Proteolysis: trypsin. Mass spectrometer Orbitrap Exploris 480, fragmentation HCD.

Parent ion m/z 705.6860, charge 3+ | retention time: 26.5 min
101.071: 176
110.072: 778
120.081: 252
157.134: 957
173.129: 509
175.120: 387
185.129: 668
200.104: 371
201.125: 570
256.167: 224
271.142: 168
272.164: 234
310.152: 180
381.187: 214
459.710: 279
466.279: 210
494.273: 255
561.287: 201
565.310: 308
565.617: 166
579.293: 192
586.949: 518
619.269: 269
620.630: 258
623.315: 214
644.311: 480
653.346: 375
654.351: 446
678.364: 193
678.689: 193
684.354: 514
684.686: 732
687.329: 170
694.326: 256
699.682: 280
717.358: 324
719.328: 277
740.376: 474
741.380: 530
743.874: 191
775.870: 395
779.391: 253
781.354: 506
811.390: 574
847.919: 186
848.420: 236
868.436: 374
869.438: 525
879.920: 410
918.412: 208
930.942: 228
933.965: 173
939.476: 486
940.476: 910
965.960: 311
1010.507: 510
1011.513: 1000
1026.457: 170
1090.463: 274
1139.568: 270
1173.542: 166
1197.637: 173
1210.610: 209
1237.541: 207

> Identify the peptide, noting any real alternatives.
AIATHALSIFGDHSDVM[+15.9949]SAR
Match probability: 0.99
Next best: -

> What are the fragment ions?
110.07 = H immonium, 120.08 = F immonium, 157.13 = a2, 175.12 = y1, 185.13 = b2, 256.17 = b3, 310.15 = internal ATH, 381.19 = internal ATHA, 459.71 = y8^2, 466.28 = a5, 494.27 = b5, 561.29 = y5-H2O, 565.31 = b6, 579.29 = y5, 619.27 = y11^2, 620.63 = y17^3, 644.31 = y18^3, 684.35 = precursor-CH4SO^3, 684.69 = precursor-CH4SO^3 M+1, 687.33 = y13-CH4SO^2, 694.33 = y6, 699.68 = precursor-H2O^3, 717.36 = y7-CH4SO, 719.33 = y13^2, 743.87 = y14-CH4SO^2, 775.87 = y14^2, 779.39 = y15-CH4SO^2, 781.35 = y7, 811.39 = y15^2, 847.92 = y16-CH4SO^2, 848.42 = y16-CH4SO^2 M+1, 879.92 = y16^2, 918.41 = y8, 933.97 = y18-CH4SO^2, 965.96 = y18^2, 1026.46 = y10-CH4SO, 1090.46 = y10, 1197.64 = b12, 1237.54 = y11
Further peaks fit a co-eluting peptide: SLAQAAQSPFYAR, 2+, precursor 705.37. Ions: 201.13 = b2, 272.16 = b3, 653.35 = y5, 740.38 = y6, 868.44 = y7, 939.48 = y8, 1010.51 = y9